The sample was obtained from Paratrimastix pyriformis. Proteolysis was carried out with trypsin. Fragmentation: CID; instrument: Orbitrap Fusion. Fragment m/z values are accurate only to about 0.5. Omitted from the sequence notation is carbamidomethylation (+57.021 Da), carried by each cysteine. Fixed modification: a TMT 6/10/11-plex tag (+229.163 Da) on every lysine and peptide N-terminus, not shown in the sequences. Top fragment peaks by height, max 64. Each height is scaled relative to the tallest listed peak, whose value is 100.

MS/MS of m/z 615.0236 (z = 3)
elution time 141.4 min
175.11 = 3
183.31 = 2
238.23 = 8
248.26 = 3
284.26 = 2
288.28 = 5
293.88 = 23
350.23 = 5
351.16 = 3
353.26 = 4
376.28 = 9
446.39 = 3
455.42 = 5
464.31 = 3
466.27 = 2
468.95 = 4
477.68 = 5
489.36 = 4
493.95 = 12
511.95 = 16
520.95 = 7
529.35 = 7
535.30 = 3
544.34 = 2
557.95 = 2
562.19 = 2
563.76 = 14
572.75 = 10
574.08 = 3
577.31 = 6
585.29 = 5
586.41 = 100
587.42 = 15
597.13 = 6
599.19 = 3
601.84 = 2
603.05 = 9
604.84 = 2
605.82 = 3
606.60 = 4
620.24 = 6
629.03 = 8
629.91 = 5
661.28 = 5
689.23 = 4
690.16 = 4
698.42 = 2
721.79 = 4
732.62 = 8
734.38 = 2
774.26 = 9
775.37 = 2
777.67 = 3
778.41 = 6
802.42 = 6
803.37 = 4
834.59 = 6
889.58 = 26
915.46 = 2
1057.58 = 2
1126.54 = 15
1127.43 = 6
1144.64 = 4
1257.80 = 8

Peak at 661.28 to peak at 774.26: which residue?
The observed gap, 112.98, agrees with the residue mass of leucine or isoleucine (L/I), 113.08.

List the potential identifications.
1) NMWIDPASLPLK [0.99]

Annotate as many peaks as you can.
mz,ion
238.23,b2^2
293.88,y3^2
376.28,y1
489.36,y2
493.95,b6^2
529.35,b7^2
535.30,y8^2
563.76,b8-H2O^2
572.75,b8^2
586.41,y3
587.42,y3 iso1
661.28,b3
774.26,b4
775.37,b4 iso1
889.58,b5
1057.58,b7
1126.54,b8-H2O
1127.43,b8-H2O iso1
1144.64,b8
1257.80,b9

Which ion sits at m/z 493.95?
m/z 493.95 represents b6^2, namely the first 6 residues (NMWIDP), charge 2+.